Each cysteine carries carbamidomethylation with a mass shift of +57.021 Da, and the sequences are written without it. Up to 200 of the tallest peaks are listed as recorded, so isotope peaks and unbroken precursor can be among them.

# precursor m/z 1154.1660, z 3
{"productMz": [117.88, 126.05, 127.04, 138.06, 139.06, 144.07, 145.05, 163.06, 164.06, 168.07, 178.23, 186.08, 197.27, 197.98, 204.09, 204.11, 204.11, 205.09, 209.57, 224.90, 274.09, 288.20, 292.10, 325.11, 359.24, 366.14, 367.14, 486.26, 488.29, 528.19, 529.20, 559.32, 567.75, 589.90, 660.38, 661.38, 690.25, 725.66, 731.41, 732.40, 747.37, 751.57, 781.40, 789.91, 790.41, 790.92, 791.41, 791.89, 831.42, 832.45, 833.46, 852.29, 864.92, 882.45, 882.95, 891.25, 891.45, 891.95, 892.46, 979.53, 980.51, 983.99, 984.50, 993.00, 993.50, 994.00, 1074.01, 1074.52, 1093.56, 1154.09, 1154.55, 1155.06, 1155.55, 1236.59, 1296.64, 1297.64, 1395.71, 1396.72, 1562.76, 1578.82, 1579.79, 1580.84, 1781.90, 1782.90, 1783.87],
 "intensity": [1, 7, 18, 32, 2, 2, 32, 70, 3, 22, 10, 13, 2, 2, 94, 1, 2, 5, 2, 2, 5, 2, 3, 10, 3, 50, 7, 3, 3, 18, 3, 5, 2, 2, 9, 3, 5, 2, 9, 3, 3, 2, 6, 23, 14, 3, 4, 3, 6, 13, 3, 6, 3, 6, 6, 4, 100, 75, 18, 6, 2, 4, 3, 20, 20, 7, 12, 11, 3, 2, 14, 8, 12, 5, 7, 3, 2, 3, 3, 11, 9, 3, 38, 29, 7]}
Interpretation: SLGEVNFTATAEALR, glycosylated (about 1882 Da of glycan, composition uncertain) (0.90)
Identified fragments:
288.20 y2
359.24 y3
488.29 y4
559.32 y5
660.38 y6
731.41 y7
832.45 y8
979.53 y9
1093.56 y10
486.26 b5
747.37 b7
138.06 oxonium HexNAc fragment
144.07 oxonium HexNAc fragment
168.07 oxonium HexNAc-2H2O
186.08 oxonium HexNAc-H2O
204.09 oxonium HexNAc
274.09 oxonium NeuAc-H2O
292.10 oxonium NeuAc
366.14 oxonium HexHexNAc
528.19 oxonium Hex2HexNAc
789.91 Y0++
891.45 Y1++
993.00 Y2++
1074.01 Y3++
1578.82 Y0
1781.90 Y1
139.06 oxonium HexNAc fragment iso1
205.09 oxonium HexNAc iso1
367.14 oxonium HexHexNAc iso1
529.20 oxonium Hex2HexNAc iso1
661.38 y6 iso1
790.41 Y0++ iso1
790.92 Y0++ iso2
891.95 Y1++ iso1
892.46 Y1++ iso2
993.50 Y2++ iso1
994.00 Y2++ iso2
1074.52 Y3++ iso1
1782.90 Y1 iso1

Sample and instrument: Proteolysis: trypsin. The measurements used Orbitrap Fusion Lumos as the mass spectrometer and HCD for fragmentation.